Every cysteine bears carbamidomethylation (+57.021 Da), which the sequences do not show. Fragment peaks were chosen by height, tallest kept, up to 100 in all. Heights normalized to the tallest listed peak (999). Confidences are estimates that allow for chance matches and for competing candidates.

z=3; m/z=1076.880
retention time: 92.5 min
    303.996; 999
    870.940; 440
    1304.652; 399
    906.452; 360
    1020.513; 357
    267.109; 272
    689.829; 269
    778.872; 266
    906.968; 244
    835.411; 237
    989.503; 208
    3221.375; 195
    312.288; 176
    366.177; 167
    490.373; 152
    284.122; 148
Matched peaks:
989.503: y10
1304.652: y13
267.109: b2
366.177: b3
778.872: b14^2
835.411: b15^2
870.940: b16^2
906.452: b17^2
1020.513: b19^2
Ranked matches:
  [+42.0106]-SHVAVENVHGLDQQLAALDLSSADVQGVTGR (90%)
Modifications: acetylation on the N-terminus | Explained intensity: 55% | Observed mass: 3227.618 Da | Stretches of unproven order: S1-H2, A4-Q14, L20-S21, S22-R31

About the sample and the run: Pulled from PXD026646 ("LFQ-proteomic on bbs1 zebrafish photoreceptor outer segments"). Sample source (organism): Danio rerio. The sample was digested using trypsin. Fragmentation: HCD; instrument: Q Exactive HF.